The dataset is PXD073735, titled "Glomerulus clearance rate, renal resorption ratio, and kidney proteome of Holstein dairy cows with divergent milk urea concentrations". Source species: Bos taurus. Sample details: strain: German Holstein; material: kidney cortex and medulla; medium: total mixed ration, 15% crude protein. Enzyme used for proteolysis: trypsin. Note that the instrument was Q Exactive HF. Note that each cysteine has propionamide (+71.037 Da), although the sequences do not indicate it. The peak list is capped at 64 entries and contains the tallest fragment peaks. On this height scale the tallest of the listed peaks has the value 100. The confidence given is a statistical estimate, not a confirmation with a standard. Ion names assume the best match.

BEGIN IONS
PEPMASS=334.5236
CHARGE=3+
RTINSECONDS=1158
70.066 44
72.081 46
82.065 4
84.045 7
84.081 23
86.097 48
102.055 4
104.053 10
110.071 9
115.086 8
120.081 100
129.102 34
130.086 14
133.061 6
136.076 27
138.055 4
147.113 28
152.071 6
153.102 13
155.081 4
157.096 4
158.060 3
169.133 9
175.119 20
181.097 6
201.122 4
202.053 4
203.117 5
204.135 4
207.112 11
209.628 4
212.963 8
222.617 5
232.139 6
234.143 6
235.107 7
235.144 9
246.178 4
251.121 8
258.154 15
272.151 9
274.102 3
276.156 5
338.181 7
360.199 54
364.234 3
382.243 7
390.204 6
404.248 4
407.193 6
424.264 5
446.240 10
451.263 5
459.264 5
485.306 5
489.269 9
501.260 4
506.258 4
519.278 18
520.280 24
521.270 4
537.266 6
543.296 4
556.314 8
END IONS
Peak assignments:
* 175.119 = y1
* 232.139 = y2
* 360.199 = y4
* 459.264 = y5
* 556.314 = y6
* 446.240 = b4
* 543.296 = b5
* 272.151 = b5²⁺
* 155.081 = b2-CH4SO
* 382.243 = b4-CH4SO
* 70.066 = immonium P
* 72.081 = immonium V
* 84.081 = immonium K-NH3
* 104.053 = immonium M
Call: AM(ox)KVPVGAGR
Reliability: secure, 99%
Molecular formula: C42H76N14O12S; Calculated mass: 1000.5488 Da; Share of listed intensity explained: 31%; Bonds covered: 5 of 9; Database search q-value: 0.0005; Neutral mass: 1000.549 Da